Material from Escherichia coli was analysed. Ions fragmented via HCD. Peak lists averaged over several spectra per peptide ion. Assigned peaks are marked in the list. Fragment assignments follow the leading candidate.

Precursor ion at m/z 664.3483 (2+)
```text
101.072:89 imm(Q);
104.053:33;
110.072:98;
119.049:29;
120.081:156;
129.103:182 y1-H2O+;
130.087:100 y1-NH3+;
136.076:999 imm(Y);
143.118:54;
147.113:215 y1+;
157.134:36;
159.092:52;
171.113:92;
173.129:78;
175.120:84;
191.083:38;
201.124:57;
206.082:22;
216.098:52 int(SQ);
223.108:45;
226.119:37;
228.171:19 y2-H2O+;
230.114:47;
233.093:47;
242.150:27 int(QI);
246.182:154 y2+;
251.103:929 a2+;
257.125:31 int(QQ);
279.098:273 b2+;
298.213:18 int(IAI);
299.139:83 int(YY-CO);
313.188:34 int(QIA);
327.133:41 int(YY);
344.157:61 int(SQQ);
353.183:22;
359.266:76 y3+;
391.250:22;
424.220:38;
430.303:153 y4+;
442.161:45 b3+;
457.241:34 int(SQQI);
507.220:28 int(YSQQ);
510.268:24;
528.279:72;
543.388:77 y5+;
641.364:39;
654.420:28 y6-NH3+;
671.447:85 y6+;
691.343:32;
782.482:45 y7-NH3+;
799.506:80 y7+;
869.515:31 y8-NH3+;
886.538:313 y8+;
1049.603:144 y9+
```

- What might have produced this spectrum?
  DYYSQQIAIVK
Confidence in the match: almost certain

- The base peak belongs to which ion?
  The m/z 136.076 peak is imm(Y), meaning the immonium ion of tyrosine.

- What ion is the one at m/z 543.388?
  The peak at m/z 543.388 comes from y5+, that is, the last 5 residues (IAIVK), charge 1+.